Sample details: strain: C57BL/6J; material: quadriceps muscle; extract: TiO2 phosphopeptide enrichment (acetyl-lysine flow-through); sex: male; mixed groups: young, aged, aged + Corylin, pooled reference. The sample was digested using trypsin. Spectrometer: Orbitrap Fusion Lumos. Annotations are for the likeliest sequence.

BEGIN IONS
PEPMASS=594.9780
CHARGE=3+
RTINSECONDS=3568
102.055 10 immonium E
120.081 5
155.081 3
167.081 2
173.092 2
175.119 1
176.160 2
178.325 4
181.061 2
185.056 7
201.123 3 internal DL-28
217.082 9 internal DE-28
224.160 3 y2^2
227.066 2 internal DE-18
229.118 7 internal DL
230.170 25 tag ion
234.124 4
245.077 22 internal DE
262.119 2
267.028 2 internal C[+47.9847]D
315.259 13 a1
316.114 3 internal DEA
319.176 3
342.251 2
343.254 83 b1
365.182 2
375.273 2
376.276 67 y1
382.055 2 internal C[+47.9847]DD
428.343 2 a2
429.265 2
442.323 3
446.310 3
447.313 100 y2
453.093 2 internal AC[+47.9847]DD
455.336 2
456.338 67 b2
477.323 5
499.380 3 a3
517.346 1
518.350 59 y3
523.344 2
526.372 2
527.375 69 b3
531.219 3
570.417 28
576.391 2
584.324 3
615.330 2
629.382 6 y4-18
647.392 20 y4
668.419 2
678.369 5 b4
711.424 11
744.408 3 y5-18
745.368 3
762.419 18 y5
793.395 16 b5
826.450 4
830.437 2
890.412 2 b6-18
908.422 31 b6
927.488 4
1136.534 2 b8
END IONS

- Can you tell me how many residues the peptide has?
  12 residues in total.

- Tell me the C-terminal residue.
  Lysine, K.

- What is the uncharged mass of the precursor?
  Result 1781.912 Da; calc: (m/z − 1.00728) × 3.

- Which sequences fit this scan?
    [+229.1629]-ILAC[+47.9847]DDLDEAAK[+229.1629], 90%

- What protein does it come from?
  Succinate--CoA ligase [ADP-forming] subunit beta, mitochondrial (Sucla2, Q9Z2I9), residues 427 to 438.

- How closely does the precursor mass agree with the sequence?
  The error is -0.1 ppm, given a calculated m/z of 594.9780.